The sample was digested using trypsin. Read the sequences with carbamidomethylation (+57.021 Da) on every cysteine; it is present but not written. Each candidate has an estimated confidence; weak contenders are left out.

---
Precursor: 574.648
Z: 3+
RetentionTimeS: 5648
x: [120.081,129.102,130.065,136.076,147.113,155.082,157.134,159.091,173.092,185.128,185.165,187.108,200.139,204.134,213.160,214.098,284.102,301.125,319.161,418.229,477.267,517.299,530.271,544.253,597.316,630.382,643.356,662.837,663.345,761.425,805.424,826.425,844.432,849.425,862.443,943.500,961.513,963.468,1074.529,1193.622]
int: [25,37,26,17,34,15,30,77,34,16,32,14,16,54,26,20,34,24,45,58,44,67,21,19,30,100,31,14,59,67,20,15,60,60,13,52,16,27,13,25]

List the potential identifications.
EAPLHISNVMLVVDGK 99%

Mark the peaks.
129.10 -> y1-H2O | 147.11 -> y1 | 173.09 -> a2 | 185.17 -> int LV-CO | 187.11 -> y2-NH3 | 204.13 -> y2 | 213.16 -> int LV | 319.16 -> y3 | 418.23 -> y4 | 517.30 -> y5 | 530.27 -> b5-H2O | 630.38 -> y6 | 643.36 -> b6-H2O | 761.43 -> y7 | 844.43 -> b8-H2O | 862.44 -> b8 | 943.50 -> b9-H2O | 961.51 -> b9
Another precursor seems to contribute: WNWWGSSVK [z=2] - 477.27 -> y5 | 663.35 -> y6 | 849.43 -> y7 | 963.47 -> y8